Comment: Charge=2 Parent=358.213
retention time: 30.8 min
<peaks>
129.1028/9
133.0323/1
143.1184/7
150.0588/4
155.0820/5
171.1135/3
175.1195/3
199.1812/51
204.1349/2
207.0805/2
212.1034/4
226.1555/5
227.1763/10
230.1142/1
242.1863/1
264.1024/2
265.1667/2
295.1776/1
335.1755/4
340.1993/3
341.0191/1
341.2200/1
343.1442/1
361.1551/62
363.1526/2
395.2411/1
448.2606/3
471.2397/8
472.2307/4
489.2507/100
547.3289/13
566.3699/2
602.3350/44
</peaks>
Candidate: LLKPGGM (99%)
Calculated monoisotopic mass: 714.4098 Da
Bond coverage: 6 of 6
Neutral mass: 714.411 Da
Residues the ladder does not order: none
Fragment assignments:
  150.0588 y1
  155.0820 PG internal
  199.1812 a2
  207.0805 y2
  212.1034 PGG internal
  226.1555 KP internal
  227.1763 b2
  242.1863 LK internal
  264.1024 y3
  340.1993 KPGG internal
  343.1442 y4-H2O
  361.1551 y4
  489.2507 y5
  566.3699 b6
  602.3350 y6

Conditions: Taxon: Homo sapiens. Precursors were fragmented using HCD.